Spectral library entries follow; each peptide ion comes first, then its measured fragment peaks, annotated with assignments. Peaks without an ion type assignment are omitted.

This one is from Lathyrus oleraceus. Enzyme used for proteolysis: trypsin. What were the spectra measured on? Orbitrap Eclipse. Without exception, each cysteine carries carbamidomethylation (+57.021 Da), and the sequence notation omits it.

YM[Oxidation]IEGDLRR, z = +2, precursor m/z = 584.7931
86.096	2	immonium L/I
136.075	7	immonium Y
175.119	7	y1+
247.108	3	b2-CH4SO+
308.680	3	y5++
311.106	4	b2+
429.744	2	y7++
444.306	5	y3+
471.263	4	y8-CH4SO++
503.262	2	y8++
552.795	100	prec-CH4SO++
575.789	3	prec-H2O++
576.282	1	prec-NH3++
599.327	2	y5-NH3+
616.355	2	y5+
728.370	4	y6-NH3+
745.397	2	y6+
840.471	1	y7-H2O+
841.451	4	y7-NH3+
858.483	2	y7+
930.470	2	b8-CH4SO+
Confidence in the match: very high

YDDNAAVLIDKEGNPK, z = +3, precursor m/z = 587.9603
129.102	12	y1-H2O+
136.075	100	immonium Y
230.077	8	int(DN)
244.165	15	y2+
251.103	18	a2+
279.098	13	b2+
301.114	12	int(DNA)
345.104	7	int(DDN)
372.152	12	int(DNAA)
394.125	5	b3+
415.230	9	y4+
416.142	11	int(DDNA)
450.743	6	y8++
507.285	15	y9++
544.267	9	y5+
556.820	13	y10++
592.338	18	y11++
627.856	14	y12++
672.367	15	y6+
684.878	10	y13++
742.392	26	y14++
787.395	37	y7+
791.392	6	y15-NH3++
799.905	32	y15++
900.477	42	y8+
1013.561	58	y9+
1112.629	27	y10+
1183.666	15	y11+
Confidence in the match: very high

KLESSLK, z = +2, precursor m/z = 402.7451
84.044	3	immonium E-H2O
84.080	100	immonium K-NH3
86.096	15	immonium L/I
129.102	65	y1-H2O+
130.086	21	y1-NH3+
147.113	22	y1+
225.160	3	b2-NH3+
242.186	3	b2+
260.197	6	y2+
347.228	6	y3+
394.232	13	prec-NH3++
417.198	3	int(LESS)
434.261	11	y4+
527.286	4	b5-H2O+
545.292	9	b5+
563.303	20	y5+
630.378	2	a6+
658.377	4	b6+
676.387	35	y6+
Confidence in the match: very high

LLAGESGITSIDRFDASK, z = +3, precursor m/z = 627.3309
120.081	3	immonium F
129.102	6	y1-H2O+
130.086	3	y1-NH3+
147.113	4	y1+
199.181	48	a2+
227.176	18	b2+
234.145	5	y2+
258.110	2	int(AGE)
305.182	9	y3+
570.292	5	y10++
655.342	7	y12++
698.858	24	y13++
723.380	6	y6+
763.380	7	y14++
791.890	32	y15++
818.402	9	y16-H2O++
827.408	100	y16++
838.404	5	y7+
883.949	13	y17++
951.488	4	y8+
1038.522	13	y9+
1121.555	3	y10-H2O+
1139.568	26	y10+
1252.657	3	y11+
1309.671	6	y12+
1396.710	4	y13+
Confidence in the match: very high